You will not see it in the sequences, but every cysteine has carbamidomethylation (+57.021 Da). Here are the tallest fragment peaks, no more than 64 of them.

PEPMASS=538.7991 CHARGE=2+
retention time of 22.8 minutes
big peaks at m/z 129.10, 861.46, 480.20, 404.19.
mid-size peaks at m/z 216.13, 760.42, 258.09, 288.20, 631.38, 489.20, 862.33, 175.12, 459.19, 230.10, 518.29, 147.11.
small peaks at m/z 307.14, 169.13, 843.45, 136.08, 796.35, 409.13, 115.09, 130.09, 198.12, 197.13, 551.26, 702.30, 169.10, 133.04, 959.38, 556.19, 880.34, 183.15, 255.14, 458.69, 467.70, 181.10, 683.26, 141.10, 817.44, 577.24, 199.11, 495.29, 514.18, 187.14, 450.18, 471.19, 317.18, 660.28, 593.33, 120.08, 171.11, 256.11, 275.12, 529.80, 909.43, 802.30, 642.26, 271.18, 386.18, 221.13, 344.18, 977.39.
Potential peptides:
1) SKTEITELR - 99%
Mods: none
Formula: C45H81N13O17
Calculated monoisotopic mass: 1075.5873 Da
Precursor mass error: -3.4 ppm
Protein's organism: Homo sapiens
Precursor neutral mass: 1075.584 Da
Peak assignments:
  861.46 y7+
  216.13 b2+
  760.42 y6+
  288.20 y2+
  631.38 y5+
  175.12 y1+
  518.29 y4+
  843.45 y7-H2O+
  198.12 b2-H2O+
  199.11 b2-NH3+
  495.29 y8++
  317.18 b3+
  529.80 parent-H2O++
  271.18 y2-NH3+
  344.18 int(TEI)

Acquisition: The study covers Mycobacterium tuberculosis and Homo sapiens. Proteolytic enzyme: trypsin. The instrument was Q Exactive, and the fragmentation method was HCD.